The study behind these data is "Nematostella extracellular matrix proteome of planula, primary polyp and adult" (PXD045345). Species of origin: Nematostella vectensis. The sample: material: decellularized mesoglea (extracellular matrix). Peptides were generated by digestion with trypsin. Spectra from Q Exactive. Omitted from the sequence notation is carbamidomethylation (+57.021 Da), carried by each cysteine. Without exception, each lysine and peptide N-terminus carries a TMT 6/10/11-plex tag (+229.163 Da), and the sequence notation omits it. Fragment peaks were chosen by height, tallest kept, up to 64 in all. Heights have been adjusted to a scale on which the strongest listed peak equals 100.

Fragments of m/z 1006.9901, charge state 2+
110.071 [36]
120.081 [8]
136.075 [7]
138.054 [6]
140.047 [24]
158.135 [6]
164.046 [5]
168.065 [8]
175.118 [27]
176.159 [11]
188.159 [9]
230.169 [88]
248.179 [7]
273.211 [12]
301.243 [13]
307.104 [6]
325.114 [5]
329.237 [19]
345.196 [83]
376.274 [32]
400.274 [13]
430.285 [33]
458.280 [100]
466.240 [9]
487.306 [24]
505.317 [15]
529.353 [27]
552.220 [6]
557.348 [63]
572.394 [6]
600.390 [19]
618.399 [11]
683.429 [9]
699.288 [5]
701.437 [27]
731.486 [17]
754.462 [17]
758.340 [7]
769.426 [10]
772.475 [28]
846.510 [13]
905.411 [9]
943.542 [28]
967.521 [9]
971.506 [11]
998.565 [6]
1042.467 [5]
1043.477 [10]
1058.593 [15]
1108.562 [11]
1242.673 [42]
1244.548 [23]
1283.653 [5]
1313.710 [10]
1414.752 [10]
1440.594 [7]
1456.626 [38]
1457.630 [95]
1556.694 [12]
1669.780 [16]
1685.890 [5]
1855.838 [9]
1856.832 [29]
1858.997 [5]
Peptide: DLVPDMAHFYEQYR
ID confidence: very high
Mods: only the fixed ones
Error: -0.4 ppm
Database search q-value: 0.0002
Source protein: Succinate dehydrogenase [ubiquinone] iron-sulfur subunit, mitochondrial (NEMVEDRAFT_v1g181975, A7RU24)
Location: 139-152
Measured neutral mass: 2011.966 Da
Residues the ladder does not order: P4-D5, M6-A7, Y10-E11, Q12-Y13
Fragment assignments: 110.071 is immonium H, 120.081 is immonium F, 136.075 is immonium Y, 175.118 is y1, 230.169 is tag ion, 345.196 is b1, 430.285 is a2, 458.280 is b2, 466.240 is y3, 529.353 is a3, 552.220 is PDMAH internal, 557.348 is b3, 699.288 is PDMAHF internal, 758.340 is y5, 769.426 is b5, 905.411 is y6, 971.506 is b7, 1042.467 is y7, 1108.562 is b8, 1244.548 is y9, 1456.626 is y11